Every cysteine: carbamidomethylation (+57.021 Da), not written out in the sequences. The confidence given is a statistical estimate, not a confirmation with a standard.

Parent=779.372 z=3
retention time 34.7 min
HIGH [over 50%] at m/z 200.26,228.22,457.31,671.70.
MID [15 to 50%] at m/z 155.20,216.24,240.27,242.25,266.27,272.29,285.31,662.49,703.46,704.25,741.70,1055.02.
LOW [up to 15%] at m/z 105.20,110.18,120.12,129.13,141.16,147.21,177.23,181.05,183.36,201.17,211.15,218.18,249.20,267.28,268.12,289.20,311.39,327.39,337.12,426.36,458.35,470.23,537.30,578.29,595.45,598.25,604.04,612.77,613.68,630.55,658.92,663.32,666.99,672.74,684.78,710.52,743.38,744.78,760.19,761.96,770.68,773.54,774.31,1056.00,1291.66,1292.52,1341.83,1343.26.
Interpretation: NLGFGGGSEEKKEEGGTSDPAAAK (confidence 90%)
Formula: C97H154N28O39; Calculated monoisotopic mass: 2335.0928 Da; Intensity explained: 42%; Protein match: Complexin-4 (Cplx4, Q80WM3); Residues: 15-38; Species: Mus musculus; Measured neutral mass: 2335.094 Da
Matched peaks:
120.12,imm(F)
129.13,y1-H2O
147.21,y1
200.26,a2 or y2-H2O
211.15,b2-NH3
218.18,y2
228.22,b2
272.29,y3-NH3
285.31,b3
289.20,y3
457.31,y5
458.35,y5 M+1
684.78,y21+++
741.70,y23+++
743.38,y8-NH3
773.54,precursor-H2O+++
1055.02,y22++

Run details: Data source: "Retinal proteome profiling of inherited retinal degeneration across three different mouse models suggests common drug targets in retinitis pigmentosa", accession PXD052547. The origin of the sample is Mus musculus. The sample: material: retina; genotype: RhoP23H/WT heterozygous; health: retinitis pigmentosa model (autosomal dominant). Digestion enzyme: trypsin. Fragmentation: HCD; instrument: Orbitrap Fusion Lumos. Fragments were measured at unit resolution, so match them within 0.5 m/z.